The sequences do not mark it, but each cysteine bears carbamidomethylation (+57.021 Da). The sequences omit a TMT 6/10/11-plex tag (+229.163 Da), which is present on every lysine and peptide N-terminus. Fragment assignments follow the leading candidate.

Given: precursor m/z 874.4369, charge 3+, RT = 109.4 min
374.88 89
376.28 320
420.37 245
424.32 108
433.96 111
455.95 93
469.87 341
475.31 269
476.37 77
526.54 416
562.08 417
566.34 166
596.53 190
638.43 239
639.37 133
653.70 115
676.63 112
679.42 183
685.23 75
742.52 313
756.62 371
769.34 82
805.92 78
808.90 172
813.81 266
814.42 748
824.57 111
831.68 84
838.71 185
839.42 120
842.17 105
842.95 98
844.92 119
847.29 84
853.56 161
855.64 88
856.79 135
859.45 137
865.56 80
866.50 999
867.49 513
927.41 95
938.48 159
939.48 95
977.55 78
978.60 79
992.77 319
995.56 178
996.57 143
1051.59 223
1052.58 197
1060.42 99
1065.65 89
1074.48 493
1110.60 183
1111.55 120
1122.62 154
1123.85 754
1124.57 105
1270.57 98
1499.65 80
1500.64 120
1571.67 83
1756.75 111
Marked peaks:
y(1) +K 376.28
y(2) +V 475.31
y(3) +Y 638.43
y(4) +M 769.34
y(5) +P 866.50
y(5)++ 433.96
y(6) +E 995.56
y(7) +D 1110.60
y(8) +C 1270.57
y(10) +S[+27.9949]N 1499.65
b(3) +QAH 566.34
b(4) +L 679.42
b(5) +C 839.42
b(5)++ 420.37
b(6) +V 938.48
b(6)++ 469.87
b(7) +L 1051.59
b(7)++ 526.54
b(8) +A 1122.62
b(8)++ 562.08
b(10)++ +S[+27.9949]N 676.63
b(11)++ +C 756.62
b(12)++ +D 813.81
b(14)++ +EP 927.41
b(15)++ +M 992.77
b(16)++ +Y 1074.48
b(17)++ +V 1123.85
y(6)-H2O 977.55
y(6)-NH3 978.60
y(2) isotope 476.37
y(5) isotope 867.49
b(6) isotope 939.48
y(6) isotope 996.57
y(7) isotope 1111.55
Assignment: QAHLCVLAS[+27.9949]NCDEPMYVK
Probability: 0.90
Modifications: formylation on S9
Elemental formula: C107[13C]8H183N27[15N]2O34S3
Mass error: +1.3 ppm
Share of listed intensity explained: 66%
Backbone bonds with an ion: 14 of 17
Source protein: Small ribosomal subunit protein eS12 (RPS12, P25398)
Observed mass: 2620.289 Da

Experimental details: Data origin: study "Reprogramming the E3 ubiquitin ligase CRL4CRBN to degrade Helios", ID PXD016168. Species of origin: Homo sapiens. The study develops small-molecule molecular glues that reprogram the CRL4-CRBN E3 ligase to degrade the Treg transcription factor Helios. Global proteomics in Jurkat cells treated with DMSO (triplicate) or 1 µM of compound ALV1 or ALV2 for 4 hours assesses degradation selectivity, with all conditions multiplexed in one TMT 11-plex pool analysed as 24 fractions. Urea lysis, reduction/alkylation, methanol/chloroform precipitation, LysC/trypsin digestion, TMT 11-plex labelling, high-pH reversed-phase fractionation into 24 pooled fractions; nanoLC 190 min gradient on Orbitrap Fusion Lumos. Recorded for this sample: run type: fraction series; strain: Jurkat; material: cells; health: T-cell acute lymphoblastic leukemia cell line; time: 4 hours; tmt channels: vehicle (DMSO) x3, ALV1 1 µM, ALV2 1 µM; fraction: 1. Digestion: trypsin. MS2 spectra: CID, acquired on Orbitrap Fusion Lumos. Fragment m/z values are accurate only to about 0.5.